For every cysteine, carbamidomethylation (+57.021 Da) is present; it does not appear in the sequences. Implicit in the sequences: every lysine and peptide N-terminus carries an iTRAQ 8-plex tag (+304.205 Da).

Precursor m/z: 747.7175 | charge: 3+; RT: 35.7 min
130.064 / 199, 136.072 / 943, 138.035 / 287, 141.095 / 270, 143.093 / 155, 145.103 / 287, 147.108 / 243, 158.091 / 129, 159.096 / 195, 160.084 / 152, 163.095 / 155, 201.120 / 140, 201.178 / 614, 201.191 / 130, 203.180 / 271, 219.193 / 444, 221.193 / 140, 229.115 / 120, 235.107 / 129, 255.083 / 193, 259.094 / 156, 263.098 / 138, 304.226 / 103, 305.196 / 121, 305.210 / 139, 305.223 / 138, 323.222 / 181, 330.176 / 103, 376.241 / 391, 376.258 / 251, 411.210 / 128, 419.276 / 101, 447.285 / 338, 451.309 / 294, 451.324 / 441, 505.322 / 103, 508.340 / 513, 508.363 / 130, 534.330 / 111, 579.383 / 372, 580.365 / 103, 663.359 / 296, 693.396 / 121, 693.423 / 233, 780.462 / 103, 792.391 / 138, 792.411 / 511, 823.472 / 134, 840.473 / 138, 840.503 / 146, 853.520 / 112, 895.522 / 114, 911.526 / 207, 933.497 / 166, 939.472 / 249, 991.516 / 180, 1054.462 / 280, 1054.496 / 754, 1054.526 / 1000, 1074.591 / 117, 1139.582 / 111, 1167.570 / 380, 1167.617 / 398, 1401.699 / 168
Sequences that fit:
* AASEEFDLYAFNAGK (confident)
Modifications: only the fixed ones | Monoisotopic mass: 2240.1575 Da | Precursor error: -11.9 ppm | Matched intensity: 31% | Backbone bonds with an ion: 12 of 14 | Precursor neutral mass: 2240.131 Da
Annotation:
447.285: b2
451.324: y1
508.340: y2
579.383: y3
663.359: b4
693.423: y4
792.411: b5
823.472: y5-NH3
840.473: y5
911.526: y6
939.472: b6
1054.496: b7
1074.591: y7
1167.570: b8
1401.699: b10

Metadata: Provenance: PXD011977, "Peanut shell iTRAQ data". The sample was taken from Arachis hypogaea. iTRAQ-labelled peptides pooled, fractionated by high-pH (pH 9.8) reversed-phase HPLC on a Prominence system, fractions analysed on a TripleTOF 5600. Experimental condition: run type: fraction series; material: shell; extract: high-pH reversed-phase peptide fraction; itraq channels: mixed treatment conditions. Protease: trypsin. The peptides were measured on TripleTOF 5600.